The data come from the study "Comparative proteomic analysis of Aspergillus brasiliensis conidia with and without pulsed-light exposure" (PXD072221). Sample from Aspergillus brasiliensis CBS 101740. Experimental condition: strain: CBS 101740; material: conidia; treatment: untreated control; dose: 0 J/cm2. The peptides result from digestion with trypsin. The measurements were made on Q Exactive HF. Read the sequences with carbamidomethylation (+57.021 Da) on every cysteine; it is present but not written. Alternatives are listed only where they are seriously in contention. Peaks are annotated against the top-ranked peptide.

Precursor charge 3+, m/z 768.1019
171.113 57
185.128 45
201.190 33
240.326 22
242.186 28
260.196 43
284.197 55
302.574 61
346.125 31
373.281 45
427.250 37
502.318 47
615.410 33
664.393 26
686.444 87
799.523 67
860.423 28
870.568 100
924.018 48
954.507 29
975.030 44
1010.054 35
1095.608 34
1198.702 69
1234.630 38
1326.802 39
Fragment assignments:
mz,ion
260.196,y2 +LK
373.281,y3 +L
502.318,y4 +E
615.410,y5 +L
686.444,y6 +A
799.523,y7 +L
870.568,y8 +A
1198.702,y11 +DNV
1326.802,y12 +K
924.018,y16(2+)
1010.054,y18(2+) +AT
171.113,b2 +LG
284.197,b3 +L
242.186,y2-H2O
185.128,int(LA)
346.125,int(TDE)
Plausible peptides:
1. LGLATDEYLKDNVALALELLK: 99%
PTMs: none | Intensity explained: 70% | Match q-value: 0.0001 | Species: Aspergillus brasiliensis